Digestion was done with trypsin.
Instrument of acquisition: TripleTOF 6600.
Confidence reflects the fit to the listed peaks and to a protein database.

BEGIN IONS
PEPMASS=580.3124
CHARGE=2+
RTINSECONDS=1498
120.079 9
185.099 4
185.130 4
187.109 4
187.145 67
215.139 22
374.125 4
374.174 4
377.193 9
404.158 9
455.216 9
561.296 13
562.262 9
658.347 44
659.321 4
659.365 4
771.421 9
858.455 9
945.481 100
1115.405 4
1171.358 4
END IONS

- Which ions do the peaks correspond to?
  561.296	y5
658.347	y6
771.421	y7
858.455	y8
945.481	y9
215.139	b2
187.109	y2-NH3
187.145	a2
455.216	int. PLDE

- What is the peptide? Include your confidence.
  {"TISSLPLDEGK": "confident, 99%"}

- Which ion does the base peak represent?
  m/z 945.481 is labelled y9, which refers to the last 9 residues (SSLPLDEGK), charge 1+.

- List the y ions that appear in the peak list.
  y5, y6, y7, y8 and y9.

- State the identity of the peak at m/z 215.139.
  The annotation at m/z 215.139 is b2, which stands for the first 2 residues (TI), charge 1+.

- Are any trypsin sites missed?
  No missed cleavages.